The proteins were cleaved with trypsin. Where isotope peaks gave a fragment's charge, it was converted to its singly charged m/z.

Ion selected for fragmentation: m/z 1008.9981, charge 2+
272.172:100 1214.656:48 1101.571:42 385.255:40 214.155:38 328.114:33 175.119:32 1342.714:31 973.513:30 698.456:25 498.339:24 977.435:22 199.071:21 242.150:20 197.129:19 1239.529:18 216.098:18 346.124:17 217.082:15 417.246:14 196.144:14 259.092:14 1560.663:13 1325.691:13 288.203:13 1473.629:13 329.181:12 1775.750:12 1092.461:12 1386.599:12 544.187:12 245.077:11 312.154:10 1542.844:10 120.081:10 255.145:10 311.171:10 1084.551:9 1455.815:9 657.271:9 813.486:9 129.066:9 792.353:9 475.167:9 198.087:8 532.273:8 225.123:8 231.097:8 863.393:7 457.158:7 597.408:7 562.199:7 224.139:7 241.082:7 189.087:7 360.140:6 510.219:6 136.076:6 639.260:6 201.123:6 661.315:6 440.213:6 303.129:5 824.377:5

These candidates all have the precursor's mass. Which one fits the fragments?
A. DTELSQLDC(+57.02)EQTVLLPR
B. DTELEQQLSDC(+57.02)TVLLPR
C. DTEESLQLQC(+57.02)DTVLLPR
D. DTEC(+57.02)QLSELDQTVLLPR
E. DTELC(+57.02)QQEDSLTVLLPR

The answer is C. Matched b and y ions by option: 8 for A, 9 for B, 15 for C, 8 for D and 8 for E.

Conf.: confident
Interpreted peaks:
mz,ion
175.119,y1
189.087,a2
199.071,b2-H2O
201.123,internal SL
214.155,internal LQ-CO
217.082,b2
231.097,internal TE
241.082,internal EE-H2O
242.150,internal LQ
255.145,y2-NH3
259.092,internal EE
272.172,y2
311.171,internal SLQ-H2O
328.114,b3-H2O
329.181,internal SLQ
346.124,b3
360.140,internal TEE
385.255,y3
457.158,b4-H2O
475.167,b4
498.339,y4
544.187,b5-H2O
562.199,b5
597.408,y5
657.271,b6-H2O
698.456,y6
813.486,y7
973.513,y8
1084.551,y9-NH3
1101.571,y9
1214.656,y10
1325.691,y11-NH3
1342.714,y11